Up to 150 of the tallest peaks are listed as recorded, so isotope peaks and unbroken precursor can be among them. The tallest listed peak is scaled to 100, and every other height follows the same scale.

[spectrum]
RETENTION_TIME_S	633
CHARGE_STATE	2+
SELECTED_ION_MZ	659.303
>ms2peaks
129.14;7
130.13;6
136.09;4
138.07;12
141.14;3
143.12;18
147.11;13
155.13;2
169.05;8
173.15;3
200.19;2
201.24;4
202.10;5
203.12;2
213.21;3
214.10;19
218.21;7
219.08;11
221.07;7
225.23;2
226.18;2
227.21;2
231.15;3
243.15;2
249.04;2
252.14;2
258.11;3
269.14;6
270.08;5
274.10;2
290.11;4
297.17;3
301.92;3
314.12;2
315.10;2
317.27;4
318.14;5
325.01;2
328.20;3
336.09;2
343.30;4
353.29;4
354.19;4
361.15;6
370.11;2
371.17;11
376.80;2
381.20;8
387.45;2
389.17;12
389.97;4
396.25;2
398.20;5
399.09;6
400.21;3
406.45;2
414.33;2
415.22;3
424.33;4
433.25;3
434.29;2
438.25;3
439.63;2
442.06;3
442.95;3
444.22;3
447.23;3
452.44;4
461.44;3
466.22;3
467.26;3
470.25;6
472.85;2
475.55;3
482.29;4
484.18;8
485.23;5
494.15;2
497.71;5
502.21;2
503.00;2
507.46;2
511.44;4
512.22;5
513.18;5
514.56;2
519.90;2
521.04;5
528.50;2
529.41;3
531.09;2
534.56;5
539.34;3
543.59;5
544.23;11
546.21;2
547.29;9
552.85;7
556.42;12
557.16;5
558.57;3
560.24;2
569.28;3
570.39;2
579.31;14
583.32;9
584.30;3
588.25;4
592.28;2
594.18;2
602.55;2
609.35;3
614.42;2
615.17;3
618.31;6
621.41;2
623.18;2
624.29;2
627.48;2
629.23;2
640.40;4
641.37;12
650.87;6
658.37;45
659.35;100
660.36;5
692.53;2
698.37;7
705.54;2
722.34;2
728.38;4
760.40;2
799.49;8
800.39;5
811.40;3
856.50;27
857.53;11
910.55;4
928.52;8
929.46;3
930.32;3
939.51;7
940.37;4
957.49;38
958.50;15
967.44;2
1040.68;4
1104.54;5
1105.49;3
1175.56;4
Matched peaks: y1 = 147.11; y2 = 218.21; y3 = 381.20; y4 = 482.29; y5 = 583.32; y6 = 698.37; y7 = 799.49; y8 = 856.50; y9 = 957.49; y10 = 1104.54; y10²⁺ = 552.85; y11 = 1175.56; y11²⁺ = 588.25; b2 = 143.12; b3 = 214.10; b4 = 361.15; y1-H2O = 129.14; y2-H2O = 200.19; y9-H2O = 939.51; b5-H2O = 444.22; a7 = 592.28; Y immonium = 136.09; y5+i = 584.30; y7+i = 800.39; y8+i = 857.53; y9+i = 958.50; y10+i = 1105.49
Interpretation: AAAM(+15.99)TGTDTTYAK
Est. probability: 0.99
PTMs: oxidation on M4; Share of listed intensity explained: 29%; Backbone bonds with an ion: 11 of 12; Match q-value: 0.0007; Specificity: one end was not made by the enzyme; Order not shown by the fragments: none

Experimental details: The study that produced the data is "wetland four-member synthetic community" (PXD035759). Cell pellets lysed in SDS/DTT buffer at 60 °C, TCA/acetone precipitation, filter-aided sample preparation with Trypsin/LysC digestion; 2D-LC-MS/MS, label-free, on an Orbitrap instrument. Sample details: organism: Ruminiclostridium cellulolyticum + Desulfovibrio vulgaris + Methanospirillum hungatei + Methanosaeta concilii; strain: H10 + Hildenborough + JF-1 + GP6; material: cells (quad-culture cell pellet); medium: modified VM medium with 10 g/L cellulose. The sample was digested using trypsin. For these measurements the instrument was LTQ Orbitrap Elite and fragmentation was done by HCD. MS2 resolution: low (0.5 m/z tolerance).